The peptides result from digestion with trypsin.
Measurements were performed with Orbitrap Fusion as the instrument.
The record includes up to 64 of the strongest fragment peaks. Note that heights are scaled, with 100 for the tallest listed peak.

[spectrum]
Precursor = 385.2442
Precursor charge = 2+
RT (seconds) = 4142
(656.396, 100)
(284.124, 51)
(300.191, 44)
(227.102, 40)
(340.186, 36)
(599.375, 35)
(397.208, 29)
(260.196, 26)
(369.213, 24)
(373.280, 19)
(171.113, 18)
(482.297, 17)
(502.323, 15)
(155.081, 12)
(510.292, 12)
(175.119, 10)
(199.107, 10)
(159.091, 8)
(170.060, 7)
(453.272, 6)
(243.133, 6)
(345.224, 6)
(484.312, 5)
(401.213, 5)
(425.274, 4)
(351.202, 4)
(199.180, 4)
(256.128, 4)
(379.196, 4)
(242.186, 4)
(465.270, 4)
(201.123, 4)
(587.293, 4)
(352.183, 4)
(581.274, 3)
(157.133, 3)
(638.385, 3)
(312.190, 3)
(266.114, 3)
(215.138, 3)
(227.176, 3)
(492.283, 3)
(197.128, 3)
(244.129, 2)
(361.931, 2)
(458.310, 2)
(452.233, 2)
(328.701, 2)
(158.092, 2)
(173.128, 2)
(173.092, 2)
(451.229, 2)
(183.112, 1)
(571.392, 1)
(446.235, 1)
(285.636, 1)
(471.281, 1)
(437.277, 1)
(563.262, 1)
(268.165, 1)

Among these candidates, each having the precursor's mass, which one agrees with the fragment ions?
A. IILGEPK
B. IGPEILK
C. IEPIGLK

B
Matching the b and y ions to the spectrum gives 3 for A, 11 for B and 7 for C.

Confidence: almost certain, 99%
Fragment assignments: 260.196 y2 | 373.280 y3 | 502.323 y4 | 599.375 y5 | 300.191 y5++ | 656.396 y6 | 328.701 y6++ | 171.113 b2 | 268.165 b3 | 397.208 b4 | 510.292 b5 | 242.186 y2-H2O | 484.312 y4-H2O | 638.385 y6-H2O | 379.196 b4-H2O | 492.283 b5-H2O | 369.213 a4 | 482.297 a5 | 155.081 GP internal | 199.107 PE-CO internal | 199.180 IL-CO internal | 215.138 EI-CO internal | 227.102 PE internal | 227.176 IL internal | 243.133 EI internal | 266.114 GPE-H2O internal | 284.124 GPE internal | 340.186 PEI internal | 453.272 PEIL internal